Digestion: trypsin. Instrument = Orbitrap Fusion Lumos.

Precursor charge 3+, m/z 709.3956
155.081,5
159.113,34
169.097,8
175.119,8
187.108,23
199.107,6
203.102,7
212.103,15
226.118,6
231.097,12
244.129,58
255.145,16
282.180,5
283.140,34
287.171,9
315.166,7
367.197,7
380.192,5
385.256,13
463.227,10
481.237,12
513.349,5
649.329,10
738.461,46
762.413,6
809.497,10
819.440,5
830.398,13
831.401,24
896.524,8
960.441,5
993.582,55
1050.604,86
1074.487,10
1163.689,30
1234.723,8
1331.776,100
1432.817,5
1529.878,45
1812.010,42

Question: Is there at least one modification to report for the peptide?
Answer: No, none.

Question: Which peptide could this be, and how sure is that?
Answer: SVGAPGGAPTPALGPSAPQKPLR
Estimated confidence: 99%

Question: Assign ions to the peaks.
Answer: 155.08 [int PG] | 159.11 [a2] | 169.10 [b2-H2O] | 175.12 [y1] | 187.11 [b2] | 199.11 [int PT] | 212.10 [int PGG] | 226.12 [b3-H2O] | 244.13 [b3] | 282.18 [int PAL] | 283.14 [int GAPG] | 287.17 [a4] | 315.17 [b4] | 367.20 [int APTP] | 380.19 [int PGGAP] | 385.26 [y3] | 481.24 [int PSAPQ] | 513.35 [y4] | 738.46 [y6] | 809.50 [y7] | 896.52 [y8] | 993.58 [y9] | 1050.60 [y10] | 1163.69 [y11] | 1234.72 [y12] | 1331.78 [y13] | 1432.82 [y14] | 1529.88 [y15] | 1812.01 [y19]

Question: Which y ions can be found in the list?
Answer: y1, y3, y4, y6, y7, y8, y9, y10, y11, y12, y13, y14, y15 and y19.

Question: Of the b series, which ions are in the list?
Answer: b2, b3 and b4.

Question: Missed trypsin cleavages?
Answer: No, none.

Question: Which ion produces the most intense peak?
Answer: Ion: y13. m/z: 1331.776. Corresponds to the last 13 residues (PALGPSAPQKPLR), charge 1+.